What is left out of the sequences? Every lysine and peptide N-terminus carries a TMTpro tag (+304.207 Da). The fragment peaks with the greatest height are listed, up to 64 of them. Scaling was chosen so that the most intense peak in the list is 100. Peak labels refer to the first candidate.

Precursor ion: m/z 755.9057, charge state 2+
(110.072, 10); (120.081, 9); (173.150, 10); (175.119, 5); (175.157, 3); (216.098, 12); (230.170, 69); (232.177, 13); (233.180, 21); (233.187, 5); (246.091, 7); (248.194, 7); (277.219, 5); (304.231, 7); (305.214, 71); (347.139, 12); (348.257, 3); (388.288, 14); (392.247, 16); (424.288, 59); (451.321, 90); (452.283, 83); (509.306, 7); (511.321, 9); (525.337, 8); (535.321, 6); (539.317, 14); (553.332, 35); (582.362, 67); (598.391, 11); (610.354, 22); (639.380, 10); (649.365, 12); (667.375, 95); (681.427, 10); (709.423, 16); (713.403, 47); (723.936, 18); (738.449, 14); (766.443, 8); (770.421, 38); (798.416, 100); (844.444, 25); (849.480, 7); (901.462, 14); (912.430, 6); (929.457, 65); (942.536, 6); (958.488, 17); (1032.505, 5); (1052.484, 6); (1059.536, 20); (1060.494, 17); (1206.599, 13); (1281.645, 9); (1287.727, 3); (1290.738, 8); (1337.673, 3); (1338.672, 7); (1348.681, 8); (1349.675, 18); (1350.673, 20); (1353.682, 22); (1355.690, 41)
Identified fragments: y1 +K 451.321, y2 +M 582.362, y3 +M 713.403, y4 +M 844.444, y5 +N 958.488, y6 +T 1059.536, b1 +F 452.283, b2 +T 553.332, b3 +N 667.375, b4 +M 798.416, b5 +M 929.457, b6 +M 1060.494, b2-H2O 535.321, b3-H2O 649.365, b5-NH3 912.430, a1 424.288, a2 525.337, a3 639.380, a4 770.421, a5 901.462, a6 1032.505, internal TN 216.098, internal NM 246.091, internal TNM 347.139, F immonium 120.081, intact tag 305.214
Proposed sequence: FTNMMMK, probable
Mods: only the fixed ones
Formula: C54[13C]14H113N11[15N]4O16S3
Calculated monoisotopic mass: 1509.8003 Da
Precursor mass error: -2.3 ppm
Matched intensity: 65%
Bonds covered: 6 of 6
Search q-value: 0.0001
Protein's organism: Mus musculus
Measured neutral mass: 1509.797 Da
Stretches of unproven order: none

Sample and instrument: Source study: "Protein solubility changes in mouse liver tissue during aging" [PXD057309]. The sample comes from Mus musculus. The study examines how protein solubility changes in mouse liver with age, profiling soluble and insoluble (insolubilome) protein fractions. Liver tissue fractions from mice of different ages were TMT 18-plex labelled, pooled and fractionated, so each run holds all conditions. Experimental condition: run type: fraction series; material: liver; fraction: 15. Peptides were generated by digestion with trypsin. Acquired on Orbitrap Exploris 480 with HCD.